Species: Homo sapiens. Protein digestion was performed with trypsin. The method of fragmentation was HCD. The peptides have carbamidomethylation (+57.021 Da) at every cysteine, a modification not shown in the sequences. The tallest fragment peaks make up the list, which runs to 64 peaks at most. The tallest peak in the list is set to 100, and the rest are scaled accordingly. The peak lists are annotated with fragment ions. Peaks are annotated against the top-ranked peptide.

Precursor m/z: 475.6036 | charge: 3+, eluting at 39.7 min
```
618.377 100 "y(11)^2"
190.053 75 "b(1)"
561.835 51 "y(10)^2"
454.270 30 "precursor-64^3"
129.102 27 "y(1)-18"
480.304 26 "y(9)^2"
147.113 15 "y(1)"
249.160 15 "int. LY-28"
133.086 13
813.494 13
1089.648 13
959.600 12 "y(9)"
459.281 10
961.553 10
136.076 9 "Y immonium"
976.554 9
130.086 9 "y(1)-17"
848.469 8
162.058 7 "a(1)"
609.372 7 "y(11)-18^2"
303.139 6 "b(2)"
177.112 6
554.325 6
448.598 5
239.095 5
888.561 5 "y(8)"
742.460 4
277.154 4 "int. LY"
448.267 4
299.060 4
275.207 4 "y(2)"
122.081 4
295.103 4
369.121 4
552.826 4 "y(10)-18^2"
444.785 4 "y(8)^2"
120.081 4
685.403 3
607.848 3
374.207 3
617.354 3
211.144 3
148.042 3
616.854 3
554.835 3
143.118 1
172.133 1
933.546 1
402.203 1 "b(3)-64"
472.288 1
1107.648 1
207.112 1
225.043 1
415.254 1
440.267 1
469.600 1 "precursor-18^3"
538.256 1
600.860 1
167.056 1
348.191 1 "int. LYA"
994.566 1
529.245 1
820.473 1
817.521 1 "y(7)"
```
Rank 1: (ac)-M(ox)LYAATRATLKK
Assignment confidence: confident, 99%
Also possible: nothing close
Modifications: acetylation on the N-terminus and oxidation on M1
Formula: C63H109N17O18S
Theoretical neutral mass: 1423.7857 Da
Error: +2.3 ppm
Intensity explained: 71%
Bond coverage: 7 of 11
From protein: Twinfilin-1 (TWF1, Q12792)
Taxon: Homo sapiens
Neutral mass: 1423.789 Da